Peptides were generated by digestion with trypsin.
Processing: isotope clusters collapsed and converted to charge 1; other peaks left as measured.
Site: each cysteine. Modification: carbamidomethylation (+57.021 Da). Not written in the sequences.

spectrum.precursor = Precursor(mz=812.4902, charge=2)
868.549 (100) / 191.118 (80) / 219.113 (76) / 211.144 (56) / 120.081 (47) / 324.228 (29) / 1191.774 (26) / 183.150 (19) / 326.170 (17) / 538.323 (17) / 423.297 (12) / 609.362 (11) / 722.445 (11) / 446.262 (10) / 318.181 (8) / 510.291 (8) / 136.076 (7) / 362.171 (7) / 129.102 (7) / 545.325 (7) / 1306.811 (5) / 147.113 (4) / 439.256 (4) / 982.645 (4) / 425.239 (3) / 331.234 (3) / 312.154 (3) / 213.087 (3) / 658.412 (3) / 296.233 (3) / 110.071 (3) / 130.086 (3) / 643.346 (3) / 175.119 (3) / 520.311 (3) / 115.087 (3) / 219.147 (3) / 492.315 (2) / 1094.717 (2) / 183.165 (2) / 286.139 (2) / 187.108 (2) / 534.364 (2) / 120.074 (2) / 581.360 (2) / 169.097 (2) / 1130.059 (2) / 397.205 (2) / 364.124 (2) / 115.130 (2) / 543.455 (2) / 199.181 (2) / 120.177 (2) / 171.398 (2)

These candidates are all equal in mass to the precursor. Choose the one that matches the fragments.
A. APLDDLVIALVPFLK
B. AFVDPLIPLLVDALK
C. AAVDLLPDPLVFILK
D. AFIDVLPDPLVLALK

Candidate B: AFVDPLIPLLVDALK. Matched b and y ions stand at 3 for A, 12 for B, 1 for C and 4 for D.

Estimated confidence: 99%
Labelled peaks: 147.113 = y1 +K | 331.234 = y3 +AL | 446.262 = y4 +D | 545.325 = y5 +V | 658.412 = y6 +L | 868.549 = y8 +PL | 1094.717 = y10 +LI | 1191.774 = y11 +P | 1306.811 = y12 +D | 219.113 = b2 +AF | 318.181 = b3 +V | 643.346 = b6 +DPL | 129.102 = y1-H2O | 130.086 = y1-NH3 | 191.118 = a2 | 183.150 = int. PL-CO | 211.144 = int. PL | 213.087 = int. DP | 286.139 = int. VDA | 312.154 = int. VDP | 324.228 = int. PLI | 326.170 = int. DPL | 362.171 = int. FVD | 423.297 = int. PLLV | 425.239 = int. VDPL | 439.256 = int. DPLI | 534.364 = int. PLIPL | 538.323 = int. PLLVD | 609.362 = int. PLLVDA | 120.081 = Imm-F